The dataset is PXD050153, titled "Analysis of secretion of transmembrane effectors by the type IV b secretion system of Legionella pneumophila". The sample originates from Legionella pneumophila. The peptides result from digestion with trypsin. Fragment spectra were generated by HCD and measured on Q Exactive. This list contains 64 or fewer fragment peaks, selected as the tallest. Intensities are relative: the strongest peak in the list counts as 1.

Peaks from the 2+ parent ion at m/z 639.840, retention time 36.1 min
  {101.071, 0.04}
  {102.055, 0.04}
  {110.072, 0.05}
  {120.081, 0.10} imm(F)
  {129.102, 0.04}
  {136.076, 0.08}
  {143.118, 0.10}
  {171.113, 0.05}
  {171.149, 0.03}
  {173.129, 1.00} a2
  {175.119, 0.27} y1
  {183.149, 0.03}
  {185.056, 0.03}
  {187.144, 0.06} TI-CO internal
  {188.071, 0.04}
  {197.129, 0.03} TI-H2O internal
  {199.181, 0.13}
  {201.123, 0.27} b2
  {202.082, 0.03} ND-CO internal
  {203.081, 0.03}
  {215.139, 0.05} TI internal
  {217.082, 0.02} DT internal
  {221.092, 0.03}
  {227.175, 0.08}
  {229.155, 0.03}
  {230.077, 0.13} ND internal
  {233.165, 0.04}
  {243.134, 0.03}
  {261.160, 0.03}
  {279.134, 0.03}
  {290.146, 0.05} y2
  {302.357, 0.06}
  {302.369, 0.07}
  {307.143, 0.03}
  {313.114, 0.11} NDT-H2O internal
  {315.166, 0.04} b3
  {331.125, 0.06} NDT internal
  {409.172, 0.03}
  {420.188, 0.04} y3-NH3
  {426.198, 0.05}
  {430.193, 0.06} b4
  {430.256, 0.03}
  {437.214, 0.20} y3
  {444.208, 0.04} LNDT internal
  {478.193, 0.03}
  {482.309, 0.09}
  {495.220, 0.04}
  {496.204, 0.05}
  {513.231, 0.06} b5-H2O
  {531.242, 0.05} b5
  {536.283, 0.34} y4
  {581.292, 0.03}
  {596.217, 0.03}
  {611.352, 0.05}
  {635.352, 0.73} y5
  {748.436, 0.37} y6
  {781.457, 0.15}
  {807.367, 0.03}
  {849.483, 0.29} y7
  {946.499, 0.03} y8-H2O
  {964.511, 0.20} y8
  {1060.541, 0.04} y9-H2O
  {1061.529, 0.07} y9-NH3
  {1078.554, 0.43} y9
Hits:
- SLNDTIVVFDR 0.99
Modifications: none
Share of listed intensity explained: 75%
Bond coverage: 9 of 10
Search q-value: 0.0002
Protein match: Protein-export membrane protein SecF (secF, A0A2S6EXV4)
Residues: 197-207
Organism: Legionella pneumophila
Precursor neutral mass: 1277.665 Da
Order taken from the database: S1-L2